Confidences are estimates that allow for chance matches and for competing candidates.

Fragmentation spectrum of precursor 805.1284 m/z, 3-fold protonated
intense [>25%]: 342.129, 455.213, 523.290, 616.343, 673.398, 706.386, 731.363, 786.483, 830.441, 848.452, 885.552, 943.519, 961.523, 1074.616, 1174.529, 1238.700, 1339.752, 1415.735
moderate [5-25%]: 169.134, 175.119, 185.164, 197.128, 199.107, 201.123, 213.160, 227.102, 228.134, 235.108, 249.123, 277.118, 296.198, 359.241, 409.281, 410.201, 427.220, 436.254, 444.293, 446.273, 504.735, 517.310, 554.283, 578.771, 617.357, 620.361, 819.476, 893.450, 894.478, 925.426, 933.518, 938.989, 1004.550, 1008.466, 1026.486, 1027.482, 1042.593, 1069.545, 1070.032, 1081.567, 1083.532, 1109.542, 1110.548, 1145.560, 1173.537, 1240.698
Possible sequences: {"SPPQIPEVILPEDIVLGVASALR": 0.99}
Monoisotopic mass: 2412.3628 Da
Bonds covered: 13 of 22
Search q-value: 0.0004
Observed mass: 2412.363 Da
Interpreted peaks:
m/z 175.12: y1
m/z 185.16: internal VI-CO
m/z 199.11: internal PE-CO
m/z 213.16: internal VI
m/z 227.10: internal PE
m/z 228.13: internal GVA
m/z 342.13: internal PED
m/z 359.24: y3
m/z 410.20: b4
m/z 436.25: internal PPQI
m/z 446.27: y4
m/z 455.21: internal LPED
m/z 517.31: y5
m/z 523.29: b5
m/z 554.28: internal PEDIV
m/z 673.40: y7
m/z 731.36: b7-H2O
m/z 786.48: y8
m/z 830.44: b8-H2O
m/z 848.45: b8
m/z 885.55: y9
m/z 943.52: b9-H2O
m/z 961.52: b9
m/z 1074.62: b10
m/z 1339.75: y13
m/z 1415.74: b13
Further peaks fit a co-eluting peptide: RM(+15.99)PTFFETFPVVLVDGDGIVR/3 at m/z 804.42, with y4 444.29, y6 616.34, b7 925.43, y10 1042.59, b9 1173.54

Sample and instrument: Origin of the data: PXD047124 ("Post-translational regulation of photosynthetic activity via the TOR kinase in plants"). The sample was obtained from Nicotiana benthamiana. The study asks how TOR kinase regulates the chloroplast ppGpp synthase RSH3. Proteomic runs in Nicotiana benthamiana leaves test proximity labelling of proteins by TurboID-LST8 against a TurboID-YFP control (with or without co-expressed RSH3-GFP, 30 min or 2 h biotin). They also map phosphosites on immunoprecipitated RSH3 N-terminal region-GFP after TOR inhibition with AZD-8055 or a mock control. Conditions of this sample: material: leaf; treatment: biotin labelling; time: 2 h; extract: streptavidin enrichment of biotinylated proteins. Proteins were subjected to digestion with trypsin. The instrument was Q Exactive, and the fragmentation method was HCD.